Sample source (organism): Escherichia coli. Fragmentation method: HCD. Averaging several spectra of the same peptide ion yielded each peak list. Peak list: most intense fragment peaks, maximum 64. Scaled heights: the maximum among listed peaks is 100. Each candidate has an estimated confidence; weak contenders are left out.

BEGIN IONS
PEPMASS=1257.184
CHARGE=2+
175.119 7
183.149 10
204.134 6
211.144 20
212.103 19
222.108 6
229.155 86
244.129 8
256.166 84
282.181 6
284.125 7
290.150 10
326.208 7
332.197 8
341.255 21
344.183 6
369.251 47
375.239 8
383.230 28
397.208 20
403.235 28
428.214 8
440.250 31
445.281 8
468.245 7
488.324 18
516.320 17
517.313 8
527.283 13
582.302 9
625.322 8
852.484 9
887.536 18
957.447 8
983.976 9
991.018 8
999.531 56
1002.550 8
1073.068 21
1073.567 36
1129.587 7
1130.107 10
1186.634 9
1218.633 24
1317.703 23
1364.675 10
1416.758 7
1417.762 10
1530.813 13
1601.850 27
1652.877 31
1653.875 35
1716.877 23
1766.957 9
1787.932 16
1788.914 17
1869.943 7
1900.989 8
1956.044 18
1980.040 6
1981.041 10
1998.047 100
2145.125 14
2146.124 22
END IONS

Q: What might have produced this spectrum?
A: AALLFPLADANVVSEDVLRESVGK (99%)

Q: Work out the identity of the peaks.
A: 183.15 [int. PL-CO] | 204.13 [y2] | 211.14 [int. PL] | 244.13 [int. SVG] | 256.17 [b3] | 282.18 [int. PLA] | 341.26 [a4] | 369.25 [b4] | 397.21 [int. PLAD] | 445.28 [int. ALLF] | 468.25 [int. PLADA] | 488.32 [a5] | 516.32 [b5] | 887.54 [y8] | 991.02 [y19-NH3++] | 999.53 [y19++] | 1002.55 [y9] | 1073.07 [y20++] | 1073.57 [y20++ isotope] | 1218.63 [y11] | 1317.70 [y12] | 1416.76 [y13] | 1417.76 [y13 isotope] | 1530.81 [y14] | 1601.85 [y15] | 1716.88 [y16] | 1787.93 [y17] | 1788.91 [y17 isotope] | 1900.99 [y18] | 1980.04 [y19-H2O] | 1981.04 [y19-NH3] | 1998.05 [y19] | 2145.13 [y20] | 2146.12 [y20 isotope]

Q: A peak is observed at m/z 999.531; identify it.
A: At m/z 999.531: y19++, corresponding to the last 19 residues (PLADANVVSEDVLRESVGK), charge 2+.

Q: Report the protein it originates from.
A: GTP pyrophosphokinase (relA, P0AG20), residues 78 to 101.

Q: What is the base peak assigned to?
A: m/z: 1998.047 | Ion: y19 | Description: the last 19 residues (PLADANVVSEDVLRESVGK), charge 1+